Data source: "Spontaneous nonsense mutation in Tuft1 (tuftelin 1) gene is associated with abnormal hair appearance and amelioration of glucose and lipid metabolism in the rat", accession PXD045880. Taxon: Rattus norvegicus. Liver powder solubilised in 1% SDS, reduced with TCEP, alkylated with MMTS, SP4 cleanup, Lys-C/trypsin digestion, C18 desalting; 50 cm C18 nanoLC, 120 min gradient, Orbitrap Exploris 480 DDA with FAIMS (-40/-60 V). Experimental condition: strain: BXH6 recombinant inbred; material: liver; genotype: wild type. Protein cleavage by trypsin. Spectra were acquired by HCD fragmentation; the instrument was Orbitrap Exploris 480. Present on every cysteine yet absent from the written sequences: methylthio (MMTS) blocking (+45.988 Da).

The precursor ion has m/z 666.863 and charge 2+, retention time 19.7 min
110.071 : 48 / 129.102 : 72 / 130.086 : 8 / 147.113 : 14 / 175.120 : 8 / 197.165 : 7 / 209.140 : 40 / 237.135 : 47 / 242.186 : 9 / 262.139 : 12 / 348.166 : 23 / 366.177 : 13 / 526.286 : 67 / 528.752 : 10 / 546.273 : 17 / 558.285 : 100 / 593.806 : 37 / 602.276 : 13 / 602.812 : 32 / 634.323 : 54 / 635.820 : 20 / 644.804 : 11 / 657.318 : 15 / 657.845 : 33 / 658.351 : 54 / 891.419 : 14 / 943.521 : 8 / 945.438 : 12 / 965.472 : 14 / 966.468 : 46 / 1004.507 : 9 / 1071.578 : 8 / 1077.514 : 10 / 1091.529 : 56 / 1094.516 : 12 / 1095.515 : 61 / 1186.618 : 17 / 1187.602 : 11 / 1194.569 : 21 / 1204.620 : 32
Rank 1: KLSISREEQDK, secure
Formula: C55H97N17O21 | Calculated mass: 1331.7045 Da | Explained intensity: 37% | Backbone bonds with an ion: 7 of 10 | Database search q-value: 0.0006 | Protein match: Acetyl-CoA acetyltransferase, mitochondrial (Acat1, P17764) | Position in protein: 200-210 | Organism: Rattus norvegicus | Observed mass: 1331.711 Da | Residues whose order the peaks leave open: S5-E8
Peak labels:
110.071 : 48 <unknown> / 129.102 : 72 <y1-H2O> / 130.086 : 8 <y1-NH3> / 147.113 : 14 <y1> / 175.120 : 8 <unknown> / 197.165 : 7 <unknown> / 209.140 : 40 <unknown> / 237.135 : 47 <unknown> / 242.186 : 9 <b2> / 262.139 : 12 <y2> / 348.166 : 23 <unknown> / 366.177 : 13 <unknown> / 526.286 : 67 <unknown> / 528.752 : 10 <unknown> / 546.273 : 17 <y9^2> / 558.285 : 100 <unknown> / 593.806 : 37 <b10^2> / 602.276 : 13 <unknown> / 602.812 : 32 <y10^2> / 634.323 : 54 <unknown> / 635.820 : 20 <unknown> / 644.804 : 11 <unknown> / 657.318 : 15 <unknown> / 657.845 : 33 <unknown> / 658.351 : 54 <prec-NH3^2> / 891.419 : 14 <y7> / 943.521 : 8 <b8> / 945.438 : 12 <unknown> / 965.472 : 14 <unknown> / 966.468 : 46 <unknown> / 1004.507 : 9 <y8> / 1071.578 : 8 <b9> / 1077.514 : 10 <unknown> / 1091.529 : 56 <y9> / 1094.516 : 12 <unknown> / 1095.515 : 61 <unknown> / 1186.618 : 17 <b10> / 1187.602 : 11 <y10-NH3> / 1194.569 : 21 <unknown> / 1204.620 : 32 <y10>